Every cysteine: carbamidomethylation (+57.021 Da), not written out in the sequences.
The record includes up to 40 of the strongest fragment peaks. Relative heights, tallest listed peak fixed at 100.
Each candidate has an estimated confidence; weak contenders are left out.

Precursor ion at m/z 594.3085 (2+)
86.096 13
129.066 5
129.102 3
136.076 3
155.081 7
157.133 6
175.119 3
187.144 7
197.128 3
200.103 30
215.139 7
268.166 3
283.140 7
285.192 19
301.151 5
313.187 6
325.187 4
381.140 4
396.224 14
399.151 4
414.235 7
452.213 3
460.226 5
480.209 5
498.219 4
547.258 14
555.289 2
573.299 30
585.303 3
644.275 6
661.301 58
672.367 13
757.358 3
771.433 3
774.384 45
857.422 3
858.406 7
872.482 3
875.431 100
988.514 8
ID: AGAITINSNNGR (99%)
Mods: none
Molecular formula: C47H82N18O18
Calculated mass: 1186.6054 Da
Mass error: -2.5 ppm
Matched intensity: 77%
Backbone bonds with an ion: 8 of 11
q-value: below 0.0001
Neutral mass: 1186.602 Da
Marked peaks:
immonium L/I	86.10
b2	129.07
y1	175.12
internal IT-CO	187.14
internal IT-H2O	197.13
b3	200.10
internal IT	215.14
a4	285.19
b4	313.19
b5-H2O	396.22
b5	414.24
y4	460.23
y5	547.26
precursor-H2O^2	585.30
y6-NH3	644.28
y6	661.30
y7-NH3	757.36
y7	774.38
y8-H2O	857.42
y8-NH3	858.41
y8	875.43
y9	988.51

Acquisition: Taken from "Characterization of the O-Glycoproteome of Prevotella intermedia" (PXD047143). The sample derives from Prevotella intermedia ATCC 25611 = DSM 20706. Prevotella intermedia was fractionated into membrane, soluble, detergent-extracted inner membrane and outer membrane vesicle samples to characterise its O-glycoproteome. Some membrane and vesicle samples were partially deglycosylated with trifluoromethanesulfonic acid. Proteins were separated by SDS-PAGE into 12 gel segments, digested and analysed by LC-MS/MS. The peptides come from proteins digested with trypsin. Data were collected on Orbitrap Fusion Lumos.